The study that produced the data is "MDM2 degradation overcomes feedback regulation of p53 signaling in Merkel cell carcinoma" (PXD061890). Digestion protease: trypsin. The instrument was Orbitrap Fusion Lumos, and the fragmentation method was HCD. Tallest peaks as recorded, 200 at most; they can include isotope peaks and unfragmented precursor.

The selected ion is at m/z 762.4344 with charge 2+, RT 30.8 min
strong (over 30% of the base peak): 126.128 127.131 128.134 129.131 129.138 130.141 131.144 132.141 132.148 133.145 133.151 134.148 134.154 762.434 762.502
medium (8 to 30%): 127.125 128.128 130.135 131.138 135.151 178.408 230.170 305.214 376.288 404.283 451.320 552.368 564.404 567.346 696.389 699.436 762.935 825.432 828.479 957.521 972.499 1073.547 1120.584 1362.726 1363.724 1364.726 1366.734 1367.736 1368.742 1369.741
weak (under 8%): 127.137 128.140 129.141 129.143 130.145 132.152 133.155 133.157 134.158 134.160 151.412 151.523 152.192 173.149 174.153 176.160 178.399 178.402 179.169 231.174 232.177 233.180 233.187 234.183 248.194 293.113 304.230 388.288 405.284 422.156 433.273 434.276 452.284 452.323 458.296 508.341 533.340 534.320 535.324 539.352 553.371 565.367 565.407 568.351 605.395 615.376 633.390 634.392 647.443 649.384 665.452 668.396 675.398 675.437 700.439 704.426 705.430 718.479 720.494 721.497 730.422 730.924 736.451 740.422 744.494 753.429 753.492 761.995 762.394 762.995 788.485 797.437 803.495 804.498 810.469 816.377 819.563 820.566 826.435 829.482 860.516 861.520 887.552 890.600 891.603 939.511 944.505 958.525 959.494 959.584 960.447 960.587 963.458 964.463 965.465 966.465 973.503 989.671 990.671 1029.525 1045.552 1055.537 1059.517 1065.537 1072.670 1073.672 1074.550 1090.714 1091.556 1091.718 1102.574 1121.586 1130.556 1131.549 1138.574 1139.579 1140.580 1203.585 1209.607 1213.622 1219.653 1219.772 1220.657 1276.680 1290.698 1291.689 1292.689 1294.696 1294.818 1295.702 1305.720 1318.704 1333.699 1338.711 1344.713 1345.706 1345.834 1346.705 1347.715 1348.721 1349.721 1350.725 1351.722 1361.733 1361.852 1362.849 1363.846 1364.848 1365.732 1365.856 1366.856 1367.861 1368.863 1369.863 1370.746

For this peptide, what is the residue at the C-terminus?
Lysine, K.

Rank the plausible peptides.
[TMTpro]-VYEEFTK[TMTpro], 0.99

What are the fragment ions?
| m/z | ion |
|---|---|
| 126.128 | reporter |
| 127.125 | reporter |
| 127.131 | reporter |
| 127.137 | reporter |
| 128.128 | reporter |
| 128.134 | reporter |
| 128.140 | reporter |
| 129.131 | reporter |
| 129.138 | reporter |
| 129.141 | reporter |
| 129.143 | reporter |
| 130.135 | reporter |
| 130.141 | reporter |
| 130.145 | reporter |
| 131.138 | reporter |
| 131.144 | reporter |
| 132.141 | reporter |
| 132.148 | reporter |
| 132.152 | reporter |
| 133.145 | reporter |
| 133.151 | reporter |
| 133.155 | reporter |
| 133.157 | reporter |
| 134.148 | reporter |
| 134.154 | reporter |
| 134.158 | reporter |
| 134.160 | reporter |
| 135.151 | reporter |
| 305.214 | tag ion |
| 376.288 | a1 |
| 404.283 | b1 |
| 405.284 | b1 M+1 |
| 422.156 | internal YEE |
| 451.320 | y1 |
| 452.323 | y1 M+1 |
| 539.352 | a2 |
| 552.368 | y2 |
| 553.371 | y2 M+1 |
| 567.346 | b2 |
| 568.351 | b2 M+1 |
| 668.396 | a3 |
| 696.389 | b3 |
| 699.436 | y3 |
| 700.439 | y3 M+1 |
| 753.429 | parent-H2O^2 |
| 762.434 | parent^2 |
| 762.935 | parent^2 M+1 |
| 797.437 | a4 |
| 810.469 | y4-H2O |
| 825.432 | b4 |
| 826.435 | b4 M+1 |
| 828.479 | y4 |
| 829.482 | y4 M+1 |
| 939.511 | y5-H2O |
| 944.505 | a5 |
| 957.521 | y5 |
| 958.525 | y5 M+1 |
| 972.499 | b5 |
| 973.503 | b5 M+1 |
| 1045.552 | a6 |
| 1055.537 | b6-H2O |
| 1073.547 | b6 |
| 1074.550 | b6 M+1 |
| 1102.574 | y6-H2O |
| 1120.584 | y6 |
| 1121.586 | y6 M+1 |

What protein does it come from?
Integrator complex subunit 4 (INTS4, Q96HW7), residues 9 to 15.